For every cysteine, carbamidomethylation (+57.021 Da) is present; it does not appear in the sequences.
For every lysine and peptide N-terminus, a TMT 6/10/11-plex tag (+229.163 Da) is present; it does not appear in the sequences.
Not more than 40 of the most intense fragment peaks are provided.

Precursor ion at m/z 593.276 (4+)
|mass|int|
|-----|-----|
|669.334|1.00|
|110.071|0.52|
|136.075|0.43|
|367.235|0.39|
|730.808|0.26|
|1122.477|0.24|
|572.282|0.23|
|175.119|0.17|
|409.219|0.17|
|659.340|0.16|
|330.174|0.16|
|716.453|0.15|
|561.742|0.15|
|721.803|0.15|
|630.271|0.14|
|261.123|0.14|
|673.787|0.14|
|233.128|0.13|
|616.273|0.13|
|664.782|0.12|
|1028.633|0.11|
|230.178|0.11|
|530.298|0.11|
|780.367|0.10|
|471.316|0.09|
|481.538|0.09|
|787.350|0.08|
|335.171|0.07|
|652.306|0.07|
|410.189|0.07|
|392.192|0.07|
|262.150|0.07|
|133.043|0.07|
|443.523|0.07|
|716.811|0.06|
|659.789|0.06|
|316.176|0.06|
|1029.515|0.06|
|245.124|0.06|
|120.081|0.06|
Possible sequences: {"HYECSTDHSNLQPYFSR": "secure"}
PTMs: only the fixed ones
Theoretical neutral mass: 2369.0698 Da
Explained intensity: 85%
Cleavages seen: 14 of 16
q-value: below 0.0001
Measured neutral mass: 2369.075 Da
Stretches of unproven order: S5-D7
Marked peaks: y1 = 175.12, y2 = 262.15, y3 = 409.22, y4 = 572.28, y5 = 669.33, y5++ = 335.17, b1 = 367.24, b2 = 530.30, b3 = 659.34, b3++ = 330.17, b4++ = 410.19, b7 = 1122.48, b7++ = 561.74, b8++ = 630.27, b9++ = 673.79, b10++ = 730.81, b11++ = 787.35, y2-NH3 = 245.12, y3-NH3 = 392.19, y5-NH3 = 652.31, y6-NH3 = 780.37, b9-H2O++ = 664.78, b10-H2O++ = 721.80, internal PY-CO = 233.13, internal PY = 261.12, immonium H = 110.07, immonium F = 120.08, immonium C(cam) = 133.04, immonium Y = 136.08

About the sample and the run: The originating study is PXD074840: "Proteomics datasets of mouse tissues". The sample under study is from Mus musculus. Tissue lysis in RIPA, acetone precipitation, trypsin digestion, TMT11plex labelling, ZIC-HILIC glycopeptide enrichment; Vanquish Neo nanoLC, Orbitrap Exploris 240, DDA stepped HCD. Experimental condition: strain: C57BL/6N; sex: male and female mixed in TMT set. The sample was digested using trypsin. Run on Orbitrap Exploris 240, fragmented with HCD.